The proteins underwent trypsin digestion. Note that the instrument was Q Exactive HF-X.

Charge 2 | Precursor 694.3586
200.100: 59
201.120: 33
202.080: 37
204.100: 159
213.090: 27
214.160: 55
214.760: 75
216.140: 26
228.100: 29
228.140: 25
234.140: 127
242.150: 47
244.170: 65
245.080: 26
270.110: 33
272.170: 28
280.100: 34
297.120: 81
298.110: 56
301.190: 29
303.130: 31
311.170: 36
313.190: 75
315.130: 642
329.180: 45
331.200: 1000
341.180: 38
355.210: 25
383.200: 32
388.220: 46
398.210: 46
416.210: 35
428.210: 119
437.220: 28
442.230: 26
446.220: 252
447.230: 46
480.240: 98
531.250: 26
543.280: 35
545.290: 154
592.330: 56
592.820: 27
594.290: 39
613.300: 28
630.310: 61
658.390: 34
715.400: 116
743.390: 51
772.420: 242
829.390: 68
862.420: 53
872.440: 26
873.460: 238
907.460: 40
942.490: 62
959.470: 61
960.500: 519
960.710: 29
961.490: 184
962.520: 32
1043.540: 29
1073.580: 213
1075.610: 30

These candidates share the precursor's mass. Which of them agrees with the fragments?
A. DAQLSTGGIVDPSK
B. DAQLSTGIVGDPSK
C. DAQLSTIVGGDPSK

The answer is A. Matched ions (b and y): 12 for A, 10 for B and 9 for C.

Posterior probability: 99%
Fragment assignments: 242.150 int QL; 297.120 b3-H2O+; 303.130 int STGG; 311.170 int QLS-H2O; 313.190 y3-H2O+; 315.130 b3+; 329.180 int QLS; 331.200 y3+; 428.210 b4+; 446.220 y4+; 545.290 y5+; 592.330 y12-H2O++; 592.820 y12-NH3++; 658.390 y6+; 715.400 y7+; 772.420 y8+; 873.460 y9+; 942.490 b10+; 960.500 y10+; 1073.580 y11+